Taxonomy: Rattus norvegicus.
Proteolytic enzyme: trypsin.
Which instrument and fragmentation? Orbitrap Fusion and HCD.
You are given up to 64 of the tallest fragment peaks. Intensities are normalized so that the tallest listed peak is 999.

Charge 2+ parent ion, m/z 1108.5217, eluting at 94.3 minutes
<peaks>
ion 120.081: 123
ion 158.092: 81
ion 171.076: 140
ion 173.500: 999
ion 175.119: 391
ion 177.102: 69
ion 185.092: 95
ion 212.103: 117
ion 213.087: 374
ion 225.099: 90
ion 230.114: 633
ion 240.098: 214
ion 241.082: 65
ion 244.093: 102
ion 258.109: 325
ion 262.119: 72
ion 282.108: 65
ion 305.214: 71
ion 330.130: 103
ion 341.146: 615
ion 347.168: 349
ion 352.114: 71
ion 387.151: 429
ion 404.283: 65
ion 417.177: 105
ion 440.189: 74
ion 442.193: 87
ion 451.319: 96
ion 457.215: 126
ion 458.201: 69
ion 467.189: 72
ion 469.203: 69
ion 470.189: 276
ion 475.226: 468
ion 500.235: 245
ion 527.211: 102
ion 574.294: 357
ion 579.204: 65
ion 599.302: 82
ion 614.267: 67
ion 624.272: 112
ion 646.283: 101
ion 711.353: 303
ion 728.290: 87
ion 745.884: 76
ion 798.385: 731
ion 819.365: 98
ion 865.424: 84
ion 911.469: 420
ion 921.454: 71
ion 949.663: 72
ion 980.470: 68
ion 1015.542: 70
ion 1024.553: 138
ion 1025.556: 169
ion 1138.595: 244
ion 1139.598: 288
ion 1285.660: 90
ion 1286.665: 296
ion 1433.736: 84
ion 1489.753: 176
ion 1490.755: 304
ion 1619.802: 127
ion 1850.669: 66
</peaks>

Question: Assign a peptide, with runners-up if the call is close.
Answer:
#1 [+42.0106]-AGSPDQEGFFNLLSHVQGDR: 99%

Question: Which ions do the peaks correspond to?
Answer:
| m/z | ion |
|---|---|
| 120.08 | immonium F |
| 158.09 | y1-NH3 |
| 171.08 | b2 |
| 175.12 | y1 |
| 185.09 | internal SP |
| 213.09 | internal PD |
| 225.10 | internal SH |
| 230.11 | a3 |
| 240.10 | b3-H2O |
| 244.09 | internal DQ |
| 258.11 | b3 |
| 262.12 | internal FN |
| 341.15 | internal PDQ |
| 347.17 | y3 |
| 442.19 | a5 |
| 457.22 | y4-H2O |
| 458.20 | y4-NH3 |
| 470.19 | b5 |
| 475.23 | y4 |
| 527.21 | internal PDQEG |
| 574.29 | y5 |
| 711.35 | y6 |
| 798.39 | y7 |
| 865.42 | y15-NH3(2+) |
| 911.47 | y8 |
| 1024.55 | y9 |
| 1025.56 | y9 iso1 |
| 1138.60 | y10 |
| 1139.60 | y10 iso1 |
| 1285.66 | y11 |
| 1489.75 | y13 |
| 1490.76 | y13 iso1 |

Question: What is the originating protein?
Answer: Purkinje cell protein 2 (Pcp2, A0A8I5ZW35), residues 53 to 72.

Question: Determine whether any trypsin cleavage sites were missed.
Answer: Missed sites: 0.